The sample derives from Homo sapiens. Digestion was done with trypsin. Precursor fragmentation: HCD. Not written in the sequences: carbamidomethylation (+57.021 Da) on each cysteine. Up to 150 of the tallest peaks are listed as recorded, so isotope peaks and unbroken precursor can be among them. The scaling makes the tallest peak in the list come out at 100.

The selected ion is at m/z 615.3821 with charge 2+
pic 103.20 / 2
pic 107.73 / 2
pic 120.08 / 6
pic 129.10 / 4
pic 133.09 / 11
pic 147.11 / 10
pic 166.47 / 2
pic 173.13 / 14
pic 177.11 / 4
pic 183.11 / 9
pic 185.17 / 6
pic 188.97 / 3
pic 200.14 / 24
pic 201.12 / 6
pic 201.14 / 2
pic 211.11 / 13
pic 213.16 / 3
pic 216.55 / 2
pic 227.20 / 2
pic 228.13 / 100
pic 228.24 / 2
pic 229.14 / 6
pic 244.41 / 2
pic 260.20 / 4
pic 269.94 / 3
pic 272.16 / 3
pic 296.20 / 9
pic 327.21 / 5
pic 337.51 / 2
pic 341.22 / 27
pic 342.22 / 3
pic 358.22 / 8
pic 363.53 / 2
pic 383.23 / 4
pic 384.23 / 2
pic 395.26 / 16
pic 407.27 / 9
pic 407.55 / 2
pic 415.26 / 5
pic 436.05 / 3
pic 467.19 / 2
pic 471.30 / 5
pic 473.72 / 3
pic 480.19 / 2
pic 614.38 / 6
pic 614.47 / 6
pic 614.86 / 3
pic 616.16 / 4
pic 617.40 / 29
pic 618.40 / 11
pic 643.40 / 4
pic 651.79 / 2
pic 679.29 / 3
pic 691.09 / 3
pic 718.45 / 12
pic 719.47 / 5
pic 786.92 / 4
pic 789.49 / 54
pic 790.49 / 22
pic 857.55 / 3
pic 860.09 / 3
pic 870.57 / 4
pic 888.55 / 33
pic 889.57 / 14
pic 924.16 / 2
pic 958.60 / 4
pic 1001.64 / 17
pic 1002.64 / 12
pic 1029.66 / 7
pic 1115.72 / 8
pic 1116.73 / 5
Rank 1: LNLVATPLFLK picked at isotope +1, probability 0.90
Modifications: none | Calculated mass: 1227.7591 Da | Intensity explained: 69% | Protein: Complement C5 (C5, P01031) | Organism: Homo sapiens | Precursor neutral mass: 1228.750 Da (M+1 peak) | Residues the ladder does not order: L1-N2, P7-L8
What each peak is: 120.08 imm(F), 129.10 y1-H2O, 147.11 y1, 185.17 int LV-CO, 200.14 a2, 201.14 a2 isotope, 211.11 b2-NH3, 213.16 int LV, 228.13 b2, 229.14 b2 isotope, 260.20 y2, 327.21 int NLV, 341.22 b3, 342.22 b3 isotope, 358.22 int PLF, 383.23 int ATPL, 407.27 y3, 617.40 y5, 618.40 y5 isotope, 718.45 y6, 789.49 y7, 790.49 y7 isotope, 888.55 y8, 889.57 y8 isotope, 1001.64 y9, 1002.64 y9 isotope